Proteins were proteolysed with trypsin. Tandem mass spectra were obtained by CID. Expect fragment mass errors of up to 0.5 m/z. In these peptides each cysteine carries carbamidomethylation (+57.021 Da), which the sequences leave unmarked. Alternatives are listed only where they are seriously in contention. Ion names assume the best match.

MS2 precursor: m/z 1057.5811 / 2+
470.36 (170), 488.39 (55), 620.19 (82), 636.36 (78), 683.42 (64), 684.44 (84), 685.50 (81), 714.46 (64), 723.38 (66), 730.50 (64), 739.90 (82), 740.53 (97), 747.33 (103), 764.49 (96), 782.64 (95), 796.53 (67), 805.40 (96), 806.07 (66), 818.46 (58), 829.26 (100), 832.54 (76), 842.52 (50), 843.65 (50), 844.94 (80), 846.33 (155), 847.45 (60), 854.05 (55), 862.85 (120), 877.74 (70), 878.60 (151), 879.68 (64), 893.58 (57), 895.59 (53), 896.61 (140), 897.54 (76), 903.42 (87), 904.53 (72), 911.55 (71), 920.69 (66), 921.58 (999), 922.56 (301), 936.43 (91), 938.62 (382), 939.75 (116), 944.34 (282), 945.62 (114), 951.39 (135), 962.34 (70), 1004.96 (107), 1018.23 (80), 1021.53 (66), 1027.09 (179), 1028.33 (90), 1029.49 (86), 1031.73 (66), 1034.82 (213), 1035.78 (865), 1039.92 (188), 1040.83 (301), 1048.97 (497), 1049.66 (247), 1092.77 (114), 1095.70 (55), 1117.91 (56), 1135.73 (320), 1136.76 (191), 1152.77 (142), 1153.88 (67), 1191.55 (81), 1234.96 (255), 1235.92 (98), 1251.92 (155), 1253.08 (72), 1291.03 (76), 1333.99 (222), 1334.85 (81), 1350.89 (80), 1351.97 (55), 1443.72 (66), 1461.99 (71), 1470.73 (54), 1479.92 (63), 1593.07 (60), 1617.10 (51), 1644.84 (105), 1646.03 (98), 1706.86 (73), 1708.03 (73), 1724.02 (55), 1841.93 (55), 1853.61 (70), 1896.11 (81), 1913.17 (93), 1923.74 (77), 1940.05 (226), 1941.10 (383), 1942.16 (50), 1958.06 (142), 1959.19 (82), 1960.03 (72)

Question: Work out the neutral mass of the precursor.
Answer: Neutral mass = 2 × (m/z − 1.00728) = 2113.148 Da.

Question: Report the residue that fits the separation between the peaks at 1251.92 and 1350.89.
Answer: Gap 98.97: valine (V), residue mass 99.07.

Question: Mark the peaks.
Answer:
  470.36 y4
  740.53 y6
  938.62 y8
  1152.77 y10
  1251.92 y11
  1350.89 y12
  739.90 y13 2+
  636.36 b5
  764.49 b6
  1644.84 b14
  1940.05 b17
  920.69 y8-H2O
  1135.73 y10-NH3
  1461.99 y13-NH3
  796.53 y14-H2O 2+
  488.39 b4-NH3
  747.33 b6-NH3
  846.33 b7-NH3
  945.62 b8-NH3
  1470.73 b13-H2O
  1048.97 precursor-H2O 2+
  847.45 b7-NH3 iso1
  939.75 y8 iso1
  1136.76 y10-NH3 iso1
  1153.88 y10 iso1
  1253.08 y11 iso1
  1351.97 y12 iso1
  1646.03 b14 iso1

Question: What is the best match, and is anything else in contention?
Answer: NIYNMQVVTIPTNRPVVR [99%]

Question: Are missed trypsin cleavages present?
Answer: None.

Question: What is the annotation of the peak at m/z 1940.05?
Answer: Peak m/z 1940.05 -> b17: the first 17 residues (NIYNMQVVTIPTNRPVV), charge 1+.

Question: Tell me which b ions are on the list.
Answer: b5, b6, b14 and b17.